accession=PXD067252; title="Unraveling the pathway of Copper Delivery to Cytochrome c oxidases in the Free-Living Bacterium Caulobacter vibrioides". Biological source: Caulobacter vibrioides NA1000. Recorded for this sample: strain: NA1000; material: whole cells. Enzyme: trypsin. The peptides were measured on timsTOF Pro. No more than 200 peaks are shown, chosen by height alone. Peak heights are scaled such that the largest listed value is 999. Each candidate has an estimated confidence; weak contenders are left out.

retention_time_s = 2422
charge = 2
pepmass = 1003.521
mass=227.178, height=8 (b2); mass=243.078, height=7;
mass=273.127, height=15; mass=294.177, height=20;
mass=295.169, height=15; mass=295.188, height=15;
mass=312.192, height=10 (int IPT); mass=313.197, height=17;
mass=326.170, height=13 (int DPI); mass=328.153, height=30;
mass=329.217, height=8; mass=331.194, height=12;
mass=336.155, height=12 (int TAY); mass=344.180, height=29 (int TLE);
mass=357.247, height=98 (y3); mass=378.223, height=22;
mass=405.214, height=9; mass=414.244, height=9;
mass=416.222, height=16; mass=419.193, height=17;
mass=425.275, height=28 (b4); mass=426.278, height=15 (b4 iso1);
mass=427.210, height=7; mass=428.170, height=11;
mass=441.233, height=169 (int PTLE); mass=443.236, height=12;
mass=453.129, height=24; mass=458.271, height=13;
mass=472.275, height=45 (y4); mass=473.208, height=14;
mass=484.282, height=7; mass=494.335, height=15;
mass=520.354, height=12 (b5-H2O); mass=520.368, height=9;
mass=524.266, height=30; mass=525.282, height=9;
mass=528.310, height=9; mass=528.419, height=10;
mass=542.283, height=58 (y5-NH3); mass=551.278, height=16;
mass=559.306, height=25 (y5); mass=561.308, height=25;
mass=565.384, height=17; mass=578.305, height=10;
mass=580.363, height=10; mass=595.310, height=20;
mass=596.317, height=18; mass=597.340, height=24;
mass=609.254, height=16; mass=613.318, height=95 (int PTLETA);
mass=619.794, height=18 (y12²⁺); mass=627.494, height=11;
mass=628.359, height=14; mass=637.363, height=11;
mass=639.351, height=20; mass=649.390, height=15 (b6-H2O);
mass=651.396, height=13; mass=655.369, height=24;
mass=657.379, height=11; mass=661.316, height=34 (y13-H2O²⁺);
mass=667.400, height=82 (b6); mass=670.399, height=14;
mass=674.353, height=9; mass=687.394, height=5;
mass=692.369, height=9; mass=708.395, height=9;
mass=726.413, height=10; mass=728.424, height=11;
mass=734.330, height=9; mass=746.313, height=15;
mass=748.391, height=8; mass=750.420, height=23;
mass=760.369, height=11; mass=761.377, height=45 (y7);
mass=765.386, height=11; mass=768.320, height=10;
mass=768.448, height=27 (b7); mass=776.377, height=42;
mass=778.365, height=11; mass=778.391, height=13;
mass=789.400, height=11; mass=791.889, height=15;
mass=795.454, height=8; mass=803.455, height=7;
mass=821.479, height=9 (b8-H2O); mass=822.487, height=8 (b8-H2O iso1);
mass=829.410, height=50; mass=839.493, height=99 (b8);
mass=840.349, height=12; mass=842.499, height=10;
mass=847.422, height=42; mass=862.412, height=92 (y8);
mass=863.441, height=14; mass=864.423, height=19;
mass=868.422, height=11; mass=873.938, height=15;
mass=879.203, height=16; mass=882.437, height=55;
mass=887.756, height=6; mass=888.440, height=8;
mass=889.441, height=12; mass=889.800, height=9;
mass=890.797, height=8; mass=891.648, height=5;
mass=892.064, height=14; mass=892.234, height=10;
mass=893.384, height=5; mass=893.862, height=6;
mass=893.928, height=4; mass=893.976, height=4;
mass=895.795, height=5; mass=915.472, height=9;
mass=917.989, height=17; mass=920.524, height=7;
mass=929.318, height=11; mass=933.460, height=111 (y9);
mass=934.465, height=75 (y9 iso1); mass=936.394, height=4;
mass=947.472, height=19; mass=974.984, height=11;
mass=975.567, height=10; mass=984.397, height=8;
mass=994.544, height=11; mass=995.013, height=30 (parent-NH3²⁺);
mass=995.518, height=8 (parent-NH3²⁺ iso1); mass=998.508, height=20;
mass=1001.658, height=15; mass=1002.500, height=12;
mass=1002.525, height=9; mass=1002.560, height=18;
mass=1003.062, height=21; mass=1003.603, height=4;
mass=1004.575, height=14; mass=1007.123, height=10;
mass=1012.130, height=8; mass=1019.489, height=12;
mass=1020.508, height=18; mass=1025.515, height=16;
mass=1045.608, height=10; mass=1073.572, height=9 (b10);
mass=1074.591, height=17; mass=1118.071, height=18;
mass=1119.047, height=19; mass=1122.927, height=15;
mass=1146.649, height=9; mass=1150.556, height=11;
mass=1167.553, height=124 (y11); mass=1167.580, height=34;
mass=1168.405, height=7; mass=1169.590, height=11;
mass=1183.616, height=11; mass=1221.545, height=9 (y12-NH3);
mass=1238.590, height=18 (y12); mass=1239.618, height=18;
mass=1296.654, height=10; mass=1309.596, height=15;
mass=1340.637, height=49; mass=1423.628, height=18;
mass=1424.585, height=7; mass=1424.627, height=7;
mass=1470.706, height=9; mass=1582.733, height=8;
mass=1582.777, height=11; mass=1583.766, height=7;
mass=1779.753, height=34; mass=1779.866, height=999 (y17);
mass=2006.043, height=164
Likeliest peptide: LIPTLETAYAATSDSDPIK
Confidence: 0.99
PTMs: none
Molecular formula: C89H144N20O32
Backbone bonds with an ion: 11 of 18
Protein: Chitooligosaccharide deacetylase (CCNA_01180, A0A0H3C7H9)
Order not shown by the fragments: P3-T4, L5-E6, Y9-A10, S13-D14, P17-K19